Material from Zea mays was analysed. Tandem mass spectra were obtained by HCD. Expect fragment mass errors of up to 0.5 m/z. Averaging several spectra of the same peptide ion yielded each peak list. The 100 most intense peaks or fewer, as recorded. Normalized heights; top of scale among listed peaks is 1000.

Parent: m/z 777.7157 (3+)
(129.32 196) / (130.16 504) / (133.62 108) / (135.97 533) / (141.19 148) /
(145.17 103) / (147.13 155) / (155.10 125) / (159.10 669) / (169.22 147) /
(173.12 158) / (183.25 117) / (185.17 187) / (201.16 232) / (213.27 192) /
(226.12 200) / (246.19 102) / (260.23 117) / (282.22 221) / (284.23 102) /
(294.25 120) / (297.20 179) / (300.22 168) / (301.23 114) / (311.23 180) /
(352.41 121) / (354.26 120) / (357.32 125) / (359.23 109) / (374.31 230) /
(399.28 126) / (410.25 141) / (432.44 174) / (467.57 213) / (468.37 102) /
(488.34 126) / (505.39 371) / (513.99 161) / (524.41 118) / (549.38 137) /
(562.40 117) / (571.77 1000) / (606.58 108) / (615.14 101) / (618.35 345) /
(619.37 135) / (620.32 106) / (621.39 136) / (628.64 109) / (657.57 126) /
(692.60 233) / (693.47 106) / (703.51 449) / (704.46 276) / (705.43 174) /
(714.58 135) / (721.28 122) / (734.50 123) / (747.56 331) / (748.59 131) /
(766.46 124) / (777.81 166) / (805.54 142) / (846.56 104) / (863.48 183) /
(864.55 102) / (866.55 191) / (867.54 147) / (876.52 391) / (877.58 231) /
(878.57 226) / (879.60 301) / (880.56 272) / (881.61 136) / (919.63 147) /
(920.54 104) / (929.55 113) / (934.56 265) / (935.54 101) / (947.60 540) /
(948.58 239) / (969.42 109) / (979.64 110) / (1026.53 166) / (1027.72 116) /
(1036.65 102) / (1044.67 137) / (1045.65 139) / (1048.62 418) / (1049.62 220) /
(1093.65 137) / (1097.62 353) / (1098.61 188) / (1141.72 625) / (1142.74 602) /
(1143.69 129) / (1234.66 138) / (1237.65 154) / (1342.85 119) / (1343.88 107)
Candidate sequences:
1. APGITDHIEYWTAEEIMNLK, probability 0.99
Bonds covered: 13 of 19
Fragment matches: y1 147.13, y2 260.23, y3 374.31, y4 505.39, y6 747.56, y7 876.52, y8 947.60, y9 1048.62, y10 1234.66, b2 169.22, b3 226.12, b8 805.54, b9 934.56, b10 1097.62, b10 2+ 549.38, b17 2+ 979.64, b18 2+ 1036.65, y1-NH3 130.16, y3-NH3 357.32, y4-NH3 488.34, y8-H2O 929.55, a2 141.19, imm Y 135.97, imm W 159.10, y6 13C 748.59, y7 13C 877.58, b9 13C 935.54, y8 13C 948.58, y9 13C 1049.62, b10 13C 1098.61